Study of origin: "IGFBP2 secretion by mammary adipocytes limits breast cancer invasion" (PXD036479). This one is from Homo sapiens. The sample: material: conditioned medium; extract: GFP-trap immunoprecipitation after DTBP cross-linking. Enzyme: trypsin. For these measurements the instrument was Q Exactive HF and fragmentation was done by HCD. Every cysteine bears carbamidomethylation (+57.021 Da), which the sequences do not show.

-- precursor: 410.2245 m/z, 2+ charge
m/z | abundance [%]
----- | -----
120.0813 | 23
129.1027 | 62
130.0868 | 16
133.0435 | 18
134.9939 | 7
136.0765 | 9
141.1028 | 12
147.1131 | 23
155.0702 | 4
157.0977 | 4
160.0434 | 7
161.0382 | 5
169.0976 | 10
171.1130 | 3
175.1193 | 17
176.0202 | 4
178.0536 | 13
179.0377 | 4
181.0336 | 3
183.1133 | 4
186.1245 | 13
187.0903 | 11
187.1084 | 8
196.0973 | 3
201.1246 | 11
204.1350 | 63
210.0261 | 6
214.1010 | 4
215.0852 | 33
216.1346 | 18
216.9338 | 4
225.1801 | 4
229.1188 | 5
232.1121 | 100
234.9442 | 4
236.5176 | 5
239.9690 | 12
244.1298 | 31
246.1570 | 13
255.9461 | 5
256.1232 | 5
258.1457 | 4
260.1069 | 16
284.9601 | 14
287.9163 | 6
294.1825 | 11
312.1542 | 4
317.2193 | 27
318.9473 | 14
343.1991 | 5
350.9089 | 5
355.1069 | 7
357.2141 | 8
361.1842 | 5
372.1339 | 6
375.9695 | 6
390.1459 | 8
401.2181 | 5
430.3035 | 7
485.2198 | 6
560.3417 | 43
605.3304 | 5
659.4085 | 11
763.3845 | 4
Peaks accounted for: y1 = 147.1131, y2 = 204.1350, b2 = 244.1298, b3 = 343.1991, y1-H2O = 129.1027, y1-NH3 = 130.0868, y2-H2O = 186.1245, y2-NH3 = 187.1084, a2 = 216.1346, prec-H2O++ = 401.2181, C(cam) immonium = 133.0435
Top candidate: KDVLCGK
Confidence: 35%
Alternatives: -
Precursor neutral mass: 818.434 Da